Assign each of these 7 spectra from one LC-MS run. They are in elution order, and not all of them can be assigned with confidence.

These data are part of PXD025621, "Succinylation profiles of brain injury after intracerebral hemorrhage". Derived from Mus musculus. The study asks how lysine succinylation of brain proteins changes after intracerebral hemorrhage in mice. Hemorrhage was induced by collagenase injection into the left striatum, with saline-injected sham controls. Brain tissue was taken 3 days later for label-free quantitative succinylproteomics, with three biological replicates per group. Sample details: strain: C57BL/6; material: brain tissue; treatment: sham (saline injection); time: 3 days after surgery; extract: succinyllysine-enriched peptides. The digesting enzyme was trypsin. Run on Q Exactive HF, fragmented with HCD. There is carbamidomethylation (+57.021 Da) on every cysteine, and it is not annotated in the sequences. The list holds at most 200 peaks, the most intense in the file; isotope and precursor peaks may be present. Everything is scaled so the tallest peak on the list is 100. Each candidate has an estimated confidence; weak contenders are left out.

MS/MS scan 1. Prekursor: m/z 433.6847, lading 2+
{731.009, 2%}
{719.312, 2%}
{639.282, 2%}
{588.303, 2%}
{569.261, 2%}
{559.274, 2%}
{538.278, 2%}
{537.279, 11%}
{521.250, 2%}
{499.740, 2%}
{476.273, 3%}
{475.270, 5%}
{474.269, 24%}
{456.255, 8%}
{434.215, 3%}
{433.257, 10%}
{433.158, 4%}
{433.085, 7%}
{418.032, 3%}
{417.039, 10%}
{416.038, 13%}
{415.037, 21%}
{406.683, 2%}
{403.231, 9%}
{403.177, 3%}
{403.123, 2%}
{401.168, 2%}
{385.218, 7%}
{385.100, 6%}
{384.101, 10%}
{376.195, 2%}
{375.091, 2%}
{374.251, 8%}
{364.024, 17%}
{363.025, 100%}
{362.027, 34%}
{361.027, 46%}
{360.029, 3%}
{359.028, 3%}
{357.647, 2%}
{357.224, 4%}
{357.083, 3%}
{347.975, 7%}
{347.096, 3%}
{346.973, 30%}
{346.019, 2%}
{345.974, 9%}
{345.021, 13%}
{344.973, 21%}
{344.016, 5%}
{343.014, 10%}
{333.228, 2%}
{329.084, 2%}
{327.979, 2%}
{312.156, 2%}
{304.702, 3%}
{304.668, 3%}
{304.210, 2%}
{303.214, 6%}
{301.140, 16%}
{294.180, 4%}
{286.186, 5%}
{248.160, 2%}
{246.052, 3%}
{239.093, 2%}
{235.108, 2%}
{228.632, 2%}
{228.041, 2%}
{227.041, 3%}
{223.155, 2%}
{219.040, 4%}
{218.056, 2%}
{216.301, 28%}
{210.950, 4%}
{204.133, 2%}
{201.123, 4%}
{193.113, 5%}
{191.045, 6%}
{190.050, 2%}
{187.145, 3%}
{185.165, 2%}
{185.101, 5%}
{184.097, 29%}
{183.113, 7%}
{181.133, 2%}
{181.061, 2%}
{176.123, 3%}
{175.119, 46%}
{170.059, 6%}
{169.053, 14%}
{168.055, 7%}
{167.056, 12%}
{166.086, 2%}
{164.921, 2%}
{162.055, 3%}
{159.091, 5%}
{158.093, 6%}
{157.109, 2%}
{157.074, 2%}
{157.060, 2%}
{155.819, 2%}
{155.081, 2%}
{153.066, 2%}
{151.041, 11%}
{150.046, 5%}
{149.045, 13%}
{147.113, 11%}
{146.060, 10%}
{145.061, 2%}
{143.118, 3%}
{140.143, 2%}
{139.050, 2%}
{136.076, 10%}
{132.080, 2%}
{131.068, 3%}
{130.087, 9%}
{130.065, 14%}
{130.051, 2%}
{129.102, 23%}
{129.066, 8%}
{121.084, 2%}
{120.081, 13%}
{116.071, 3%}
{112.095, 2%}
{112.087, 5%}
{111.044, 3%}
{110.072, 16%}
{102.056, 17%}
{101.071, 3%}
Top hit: none found

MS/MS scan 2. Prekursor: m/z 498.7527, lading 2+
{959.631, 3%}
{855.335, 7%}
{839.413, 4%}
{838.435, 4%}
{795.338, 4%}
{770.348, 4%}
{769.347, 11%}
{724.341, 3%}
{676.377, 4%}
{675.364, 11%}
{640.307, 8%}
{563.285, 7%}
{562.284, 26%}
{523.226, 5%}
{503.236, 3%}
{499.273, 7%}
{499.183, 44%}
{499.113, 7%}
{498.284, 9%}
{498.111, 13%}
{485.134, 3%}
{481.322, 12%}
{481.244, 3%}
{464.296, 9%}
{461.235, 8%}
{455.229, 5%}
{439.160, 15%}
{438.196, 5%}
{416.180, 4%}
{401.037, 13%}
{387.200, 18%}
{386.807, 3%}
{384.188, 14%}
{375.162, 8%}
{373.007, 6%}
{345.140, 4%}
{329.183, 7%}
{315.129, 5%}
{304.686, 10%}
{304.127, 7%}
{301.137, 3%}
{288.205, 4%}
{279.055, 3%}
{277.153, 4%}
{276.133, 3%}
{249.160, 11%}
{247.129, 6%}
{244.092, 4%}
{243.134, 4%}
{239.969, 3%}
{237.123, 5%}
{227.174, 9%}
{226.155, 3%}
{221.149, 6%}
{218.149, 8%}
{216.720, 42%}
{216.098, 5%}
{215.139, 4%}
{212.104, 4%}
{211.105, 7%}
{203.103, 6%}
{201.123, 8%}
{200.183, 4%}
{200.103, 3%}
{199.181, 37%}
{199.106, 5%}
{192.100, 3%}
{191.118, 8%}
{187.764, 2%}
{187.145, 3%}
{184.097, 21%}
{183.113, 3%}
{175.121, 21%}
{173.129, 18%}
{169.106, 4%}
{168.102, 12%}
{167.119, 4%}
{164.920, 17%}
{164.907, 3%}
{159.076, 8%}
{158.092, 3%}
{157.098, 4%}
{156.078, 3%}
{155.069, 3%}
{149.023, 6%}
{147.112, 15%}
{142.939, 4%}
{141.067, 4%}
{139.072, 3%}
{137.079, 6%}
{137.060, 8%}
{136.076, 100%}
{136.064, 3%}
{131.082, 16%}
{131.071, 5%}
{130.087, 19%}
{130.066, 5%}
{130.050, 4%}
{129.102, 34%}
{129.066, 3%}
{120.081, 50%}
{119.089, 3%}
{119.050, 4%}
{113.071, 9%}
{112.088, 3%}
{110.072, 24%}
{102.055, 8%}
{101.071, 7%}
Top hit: GTYLTNEAK
Confidence in the match: high, 90%
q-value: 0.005; Organism: Mus musculus
Fragment assignments:
147.112 y1
218.149 y2
461.235 y4
562.284 y5
675.364 y6
838.435 y7
159.076 b2
129.102 y1-H2O
130.087 y1-NH3
201.123 y2-NH3
329.183 y3-H2O
141.067 b2-H2O
304.127 b3-H2O
131.082 a2
315.129 NEA internal
345.140 TNE internal
102.055 imm. E
136.076 imm. Y
137.079 imm. Y M+1
563.285 y5 M+1

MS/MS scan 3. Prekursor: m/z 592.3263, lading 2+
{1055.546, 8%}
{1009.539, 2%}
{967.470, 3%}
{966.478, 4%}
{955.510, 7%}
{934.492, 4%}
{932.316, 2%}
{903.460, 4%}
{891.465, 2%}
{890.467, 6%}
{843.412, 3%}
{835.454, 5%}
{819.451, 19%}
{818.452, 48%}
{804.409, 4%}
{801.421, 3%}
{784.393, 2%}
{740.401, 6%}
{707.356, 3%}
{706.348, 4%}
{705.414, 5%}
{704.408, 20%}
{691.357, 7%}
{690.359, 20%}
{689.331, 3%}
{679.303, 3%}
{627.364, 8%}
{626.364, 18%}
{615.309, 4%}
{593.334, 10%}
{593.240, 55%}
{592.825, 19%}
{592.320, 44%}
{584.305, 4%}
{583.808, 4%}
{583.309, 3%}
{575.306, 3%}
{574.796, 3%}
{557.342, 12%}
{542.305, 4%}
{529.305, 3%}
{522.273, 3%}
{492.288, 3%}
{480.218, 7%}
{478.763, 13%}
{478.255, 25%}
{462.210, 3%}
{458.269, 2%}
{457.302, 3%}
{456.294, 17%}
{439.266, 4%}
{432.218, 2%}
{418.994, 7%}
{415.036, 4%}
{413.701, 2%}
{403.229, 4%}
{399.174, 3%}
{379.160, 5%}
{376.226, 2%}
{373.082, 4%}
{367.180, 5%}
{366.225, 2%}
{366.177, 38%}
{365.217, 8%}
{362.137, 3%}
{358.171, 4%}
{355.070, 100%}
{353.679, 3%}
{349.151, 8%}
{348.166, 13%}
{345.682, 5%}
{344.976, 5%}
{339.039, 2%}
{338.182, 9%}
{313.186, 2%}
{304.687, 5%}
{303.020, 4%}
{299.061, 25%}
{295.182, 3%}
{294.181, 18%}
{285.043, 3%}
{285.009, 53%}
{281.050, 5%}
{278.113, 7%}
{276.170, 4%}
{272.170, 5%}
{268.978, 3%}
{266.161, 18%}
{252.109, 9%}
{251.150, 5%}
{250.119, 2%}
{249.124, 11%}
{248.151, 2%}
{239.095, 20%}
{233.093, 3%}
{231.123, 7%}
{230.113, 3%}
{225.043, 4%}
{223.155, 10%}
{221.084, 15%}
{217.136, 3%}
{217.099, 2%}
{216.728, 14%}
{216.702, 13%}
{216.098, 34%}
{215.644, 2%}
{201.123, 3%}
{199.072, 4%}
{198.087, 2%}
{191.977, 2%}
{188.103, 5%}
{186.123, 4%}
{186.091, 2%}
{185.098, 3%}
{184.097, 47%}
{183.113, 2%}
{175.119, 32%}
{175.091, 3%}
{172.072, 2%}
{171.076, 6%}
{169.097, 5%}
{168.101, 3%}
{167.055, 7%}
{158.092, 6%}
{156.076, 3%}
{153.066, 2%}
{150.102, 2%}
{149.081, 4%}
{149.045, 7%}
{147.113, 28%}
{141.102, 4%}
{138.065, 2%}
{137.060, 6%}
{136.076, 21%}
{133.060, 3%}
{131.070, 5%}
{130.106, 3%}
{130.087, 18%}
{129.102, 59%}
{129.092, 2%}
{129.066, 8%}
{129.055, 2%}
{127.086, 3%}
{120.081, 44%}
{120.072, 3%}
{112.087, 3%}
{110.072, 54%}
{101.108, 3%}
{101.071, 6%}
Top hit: KGYTQQLAFK
Confidence in the match: high, 85%
Alternatives: anything else (very low, 15%)
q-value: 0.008; Organism: Mus musculus
Fragment assignments:
147.113 y1
294.181 y2
365.217 y3
835.454 y7
1055.546 y9
186.123 b2
706.348 b6
353.679 b6++
890.467 b8
129.102 y1-H2O
130.087 y1-NH3
276.170 y2-H2O
169.097 b2-NH3
432.218 b4-H2O
689.331 b6-NH3
801.421 b7-H2O
101.108 a1
583.808 precursor-NH3++
592.320 precursor++
101.071 imm. Q
120.081 imm. F
136.076 imm. Y
130.106 y1-H2O M+1
295.182 y2 M+1
584.305 precursor-NH3++ M+1
592.825 precursor++ M+1
707.356 b6 M+1
891.465 b8 M+1

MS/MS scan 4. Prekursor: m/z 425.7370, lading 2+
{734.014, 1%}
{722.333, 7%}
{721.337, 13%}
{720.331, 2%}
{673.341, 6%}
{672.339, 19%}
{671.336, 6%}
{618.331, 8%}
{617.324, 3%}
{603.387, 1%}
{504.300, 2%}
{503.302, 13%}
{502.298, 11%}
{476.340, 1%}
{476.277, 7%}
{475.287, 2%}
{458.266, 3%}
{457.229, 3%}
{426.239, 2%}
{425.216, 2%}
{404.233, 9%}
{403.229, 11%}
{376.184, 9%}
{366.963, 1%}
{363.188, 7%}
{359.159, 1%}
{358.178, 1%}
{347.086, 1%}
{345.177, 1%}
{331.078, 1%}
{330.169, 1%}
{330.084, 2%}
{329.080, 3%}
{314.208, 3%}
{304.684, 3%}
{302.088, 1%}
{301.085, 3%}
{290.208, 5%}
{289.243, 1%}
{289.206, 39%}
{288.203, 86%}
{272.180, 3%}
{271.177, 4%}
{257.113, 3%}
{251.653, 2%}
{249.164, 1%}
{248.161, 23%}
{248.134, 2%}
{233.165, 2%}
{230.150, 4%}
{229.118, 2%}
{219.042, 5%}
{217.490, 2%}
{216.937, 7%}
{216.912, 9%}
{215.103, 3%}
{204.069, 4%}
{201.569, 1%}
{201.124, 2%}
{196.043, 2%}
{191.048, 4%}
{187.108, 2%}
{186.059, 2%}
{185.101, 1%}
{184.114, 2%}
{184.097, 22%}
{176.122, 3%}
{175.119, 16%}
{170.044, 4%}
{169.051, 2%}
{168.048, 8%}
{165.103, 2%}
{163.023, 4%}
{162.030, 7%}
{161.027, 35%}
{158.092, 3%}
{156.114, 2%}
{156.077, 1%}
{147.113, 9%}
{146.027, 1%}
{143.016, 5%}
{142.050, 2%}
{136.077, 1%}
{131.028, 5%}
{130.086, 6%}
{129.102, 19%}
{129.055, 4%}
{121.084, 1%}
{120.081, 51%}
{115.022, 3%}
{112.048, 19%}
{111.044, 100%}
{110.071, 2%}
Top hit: no reliable match

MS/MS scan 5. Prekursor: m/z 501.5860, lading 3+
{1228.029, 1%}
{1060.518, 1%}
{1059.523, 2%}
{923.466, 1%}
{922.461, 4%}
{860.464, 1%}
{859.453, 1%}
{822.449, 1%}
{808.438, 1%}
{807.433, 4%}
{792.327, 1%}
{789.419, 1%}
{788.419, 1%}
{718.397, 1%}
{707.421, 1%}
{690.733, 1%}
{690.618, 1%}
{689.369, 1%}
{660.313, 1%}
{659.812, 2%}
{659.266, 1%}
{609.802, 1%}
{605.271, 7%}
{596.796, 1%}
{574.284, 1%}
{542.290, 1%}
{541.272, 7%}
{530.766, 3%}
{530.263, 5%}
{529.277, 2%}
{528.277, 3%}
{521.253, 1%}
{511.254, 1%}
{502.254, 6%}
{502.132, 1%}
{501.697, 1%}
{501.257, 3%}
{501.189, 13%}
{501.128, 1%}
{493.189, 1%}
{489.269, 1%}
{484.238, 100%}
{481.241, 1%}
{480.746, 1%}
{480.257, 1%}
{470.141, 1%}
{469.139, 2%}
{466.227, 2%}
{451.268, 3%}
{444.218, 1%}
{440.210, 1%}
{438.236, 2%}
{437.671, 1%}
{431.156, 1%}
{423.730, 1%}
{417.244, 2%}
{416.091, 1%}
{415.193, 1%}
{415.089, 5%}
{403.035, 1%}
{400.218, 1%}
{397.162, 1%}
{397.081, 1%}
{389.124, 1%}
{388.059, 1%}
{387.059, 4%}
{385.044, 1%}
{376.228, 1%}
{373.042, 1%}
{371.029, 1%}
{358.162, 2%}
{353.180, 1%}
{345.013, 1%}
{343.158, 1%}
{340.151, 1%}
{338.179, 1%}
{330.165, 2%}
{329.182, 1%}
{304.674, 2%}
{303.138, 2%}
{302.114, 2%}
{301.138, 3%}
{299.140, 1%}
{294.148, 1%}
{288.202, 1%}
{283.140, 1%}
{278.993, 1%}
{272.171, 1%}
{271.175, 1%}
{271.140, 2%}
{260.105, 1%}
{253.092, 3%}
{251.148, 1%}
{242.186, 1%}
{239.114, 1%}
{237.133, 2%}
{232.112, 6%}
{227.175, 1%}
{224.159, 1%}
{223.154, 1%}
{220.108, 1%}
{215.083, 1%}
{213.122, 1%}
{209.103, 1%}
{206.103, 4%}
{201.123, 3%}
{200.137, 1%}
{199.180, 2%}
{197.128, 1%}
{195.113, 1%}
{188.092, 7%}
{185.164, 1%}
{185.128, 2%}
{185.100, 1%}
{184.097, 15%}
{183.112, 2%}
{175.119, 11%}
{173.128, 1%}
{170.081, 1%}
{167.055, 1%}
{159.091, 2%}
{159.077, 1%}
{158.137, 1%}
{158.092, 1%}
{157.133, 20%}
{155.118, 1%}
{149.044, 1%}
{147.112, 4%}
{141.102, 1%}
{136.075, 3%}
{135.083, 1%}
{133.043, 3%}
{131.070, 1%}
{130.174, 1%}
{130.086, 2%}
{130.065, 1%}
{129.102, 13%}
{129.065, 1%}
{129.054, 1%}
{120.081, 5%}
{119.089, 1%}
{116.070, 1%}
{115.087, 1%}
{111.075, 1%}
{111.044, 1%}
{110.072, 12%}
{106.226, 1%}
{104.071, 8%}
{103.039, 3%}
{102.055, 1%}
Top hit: AICVHDGAK(succ)YLR
Confidence in the match: high, 95%
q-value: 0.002; Organism: Mus musculus
Fragment assignments:
175.119 y1
288.202 y2
451.268 y3
807.433 y6
922.461 y7
1059.523 y8
530.263 y8++
659.812 y10++
440.210 y10+++
185.128 b2
158.092 y1-NH3
271.175 y2-NH3
521.253 y8-H2O++
157.133 a2
397.162 CVH internal
110.072 imm. H
133.043 imm. C(cam)
136.075 imm. Y
111.075 imm. H M+1
158.137 a2 M+1
530.766 y8++ M+1
660.313 y10++ M+1
808.438 y6 M+1
923.466 y7 M+1
1060.518 y8 M+1

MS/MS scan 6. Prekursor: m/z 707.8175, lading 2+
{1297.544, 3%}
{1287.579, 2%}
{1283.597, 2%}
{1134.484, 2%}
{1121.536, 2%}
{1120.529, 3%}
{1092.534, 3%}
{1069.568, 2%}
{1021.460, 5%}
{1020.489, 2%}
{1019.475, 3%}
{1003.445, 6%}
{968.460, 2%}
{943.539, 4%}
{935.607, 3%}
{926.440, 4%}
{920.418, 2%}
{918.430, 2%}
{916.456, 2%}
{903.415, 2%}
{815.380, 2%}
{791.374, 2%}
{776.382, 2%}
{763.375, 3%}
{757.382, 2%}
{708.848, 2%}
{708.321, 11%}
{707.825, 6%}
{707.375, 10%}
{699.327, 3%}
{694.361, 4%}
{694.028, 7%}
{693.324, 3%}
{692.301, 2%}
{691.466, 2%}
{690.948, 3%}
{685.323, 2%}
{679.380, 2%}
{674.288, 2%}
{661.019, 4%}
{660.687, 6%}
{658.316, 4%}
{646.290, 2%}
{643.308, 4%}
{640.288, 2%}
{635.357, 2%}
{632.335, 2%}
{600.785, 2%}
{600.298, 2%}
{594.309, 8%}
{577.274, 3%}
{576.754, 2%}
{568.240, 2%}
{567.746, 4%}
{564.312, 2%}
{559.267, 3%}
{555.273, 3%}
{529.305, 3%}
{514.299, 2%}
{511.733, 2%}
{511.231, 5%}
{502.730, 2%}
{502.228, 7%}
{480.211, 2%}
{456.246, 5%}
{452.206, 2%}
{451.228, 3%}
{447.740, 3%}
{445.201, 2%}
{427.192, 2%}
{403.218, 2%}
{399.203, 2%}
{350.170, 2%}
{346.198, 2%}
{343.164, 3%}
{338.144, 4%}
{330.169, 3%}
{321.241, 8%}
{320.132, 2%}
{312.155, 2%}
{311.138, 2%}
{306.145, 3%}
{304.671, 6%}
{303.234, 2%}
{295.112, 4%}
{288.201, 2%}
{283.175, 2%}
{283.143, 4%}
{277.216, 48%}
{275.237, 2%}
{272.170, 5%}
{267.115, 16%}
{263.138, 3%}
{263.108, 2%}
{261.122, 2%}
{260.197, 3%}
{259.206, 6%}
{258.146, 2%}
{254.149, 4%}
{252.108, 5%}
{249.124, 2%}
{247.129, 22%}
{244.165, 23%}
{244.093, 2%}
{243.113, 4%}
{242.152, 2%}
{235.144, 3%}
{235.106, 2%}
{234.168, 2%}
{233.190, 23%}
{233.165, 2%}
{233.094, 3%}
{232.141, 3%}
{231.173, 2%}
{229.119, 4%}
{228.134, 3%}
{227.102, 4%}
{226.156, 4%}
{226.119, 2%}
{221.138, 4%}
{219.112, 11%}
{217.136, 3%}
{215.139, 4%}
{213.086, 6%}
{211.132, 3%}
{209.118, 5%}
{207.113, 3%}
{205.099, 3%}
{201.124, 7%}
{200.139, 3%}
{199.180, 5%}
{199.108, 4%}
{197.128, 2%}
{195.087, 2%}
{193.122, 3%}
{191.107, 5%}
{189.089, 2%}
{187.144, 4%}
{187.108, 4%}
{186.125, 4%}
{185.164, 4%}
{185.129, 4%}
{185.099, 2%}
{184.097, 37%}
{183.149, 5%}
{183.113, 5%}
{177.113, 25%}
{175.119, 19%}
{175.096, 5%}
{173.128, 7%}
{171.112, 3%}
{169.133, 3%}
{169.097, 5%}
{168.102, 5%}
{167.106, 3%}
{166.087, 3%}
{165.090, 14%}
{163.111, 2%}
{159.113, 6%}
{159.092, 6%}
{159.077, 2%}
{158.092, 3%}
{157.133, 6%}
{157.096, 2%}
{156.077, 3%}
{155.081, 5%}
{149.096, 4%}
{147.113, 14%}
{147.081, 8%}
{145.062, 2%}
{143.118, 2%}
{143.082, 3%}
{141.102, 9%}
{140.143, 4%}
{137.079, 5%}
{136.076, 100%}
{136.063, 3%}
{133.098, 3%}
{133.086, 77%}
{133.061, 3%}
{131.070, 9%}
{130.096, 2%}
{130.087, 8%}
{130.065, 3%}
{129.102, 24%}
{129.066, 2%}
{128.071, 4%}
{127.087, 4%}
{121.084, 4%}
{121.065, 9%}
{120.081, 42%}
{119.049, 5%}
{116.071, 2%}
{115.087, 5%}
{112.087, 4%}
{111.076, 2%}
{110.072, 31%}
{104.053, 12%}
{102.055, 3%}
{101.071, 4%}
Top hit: no confident match

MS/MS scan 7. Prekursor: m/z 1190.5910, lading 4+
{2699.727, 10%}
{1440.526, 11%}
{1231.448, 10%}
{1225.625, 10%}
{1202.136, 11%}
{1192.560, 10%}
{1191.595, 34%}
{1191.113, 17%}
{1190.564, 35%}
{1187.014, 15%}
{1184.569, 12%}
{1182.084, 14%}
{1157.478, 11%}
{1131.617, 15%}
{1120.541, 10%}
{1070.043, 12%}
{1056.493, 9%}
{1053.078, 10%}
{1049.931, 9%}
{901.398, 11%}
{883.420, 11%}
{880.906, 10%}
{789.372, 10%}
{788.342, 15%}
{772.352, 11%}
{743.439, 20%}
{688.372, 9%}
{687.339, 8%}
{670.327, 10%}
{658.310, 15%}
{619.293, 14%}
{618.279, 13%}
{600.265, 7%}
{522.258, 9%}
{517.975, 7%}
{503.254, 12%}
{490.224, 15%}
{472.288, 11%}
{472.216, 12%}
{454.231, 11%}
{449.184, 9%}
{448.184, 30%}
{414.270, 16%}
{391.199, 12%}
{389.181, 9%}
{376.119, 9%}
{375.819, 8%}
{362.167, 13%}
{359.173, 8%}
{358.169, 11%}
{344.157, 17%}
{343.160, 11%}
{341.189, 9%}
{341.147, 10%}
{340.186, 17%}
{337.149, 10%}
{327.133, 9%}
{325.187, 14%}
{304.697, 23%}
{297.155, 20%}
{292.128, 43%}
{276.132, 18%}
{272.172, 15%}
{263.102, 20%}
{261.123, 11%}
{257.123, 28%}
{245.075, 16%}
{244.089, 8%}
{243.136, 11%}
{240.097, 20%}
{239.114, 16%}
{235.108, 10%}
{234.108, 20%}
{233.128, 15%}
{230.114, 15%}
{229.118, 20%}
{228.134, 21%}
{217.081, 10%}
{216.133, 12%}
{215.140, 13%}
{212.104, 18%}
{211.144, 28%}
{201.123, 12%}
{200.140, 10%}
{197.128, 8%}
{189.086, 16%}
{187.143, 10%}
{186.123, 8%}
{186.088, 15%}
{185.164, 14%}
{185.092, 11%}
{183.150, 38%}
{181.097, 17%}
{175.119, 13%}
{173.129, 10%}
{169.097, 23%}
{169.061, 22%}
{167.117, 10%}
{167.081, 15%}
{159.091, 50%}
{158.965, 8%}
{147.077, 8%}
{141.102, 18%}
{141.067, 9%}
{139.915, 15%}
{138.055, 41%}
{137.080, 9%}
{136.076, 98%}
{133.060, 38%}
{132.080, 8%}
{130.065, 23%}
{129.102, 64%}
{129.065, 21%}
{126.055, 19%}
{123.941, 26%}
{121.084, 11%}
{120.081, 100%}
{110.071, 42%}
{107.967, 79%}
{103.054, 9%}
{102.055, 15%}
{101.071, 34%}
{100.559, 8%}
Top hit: unidentified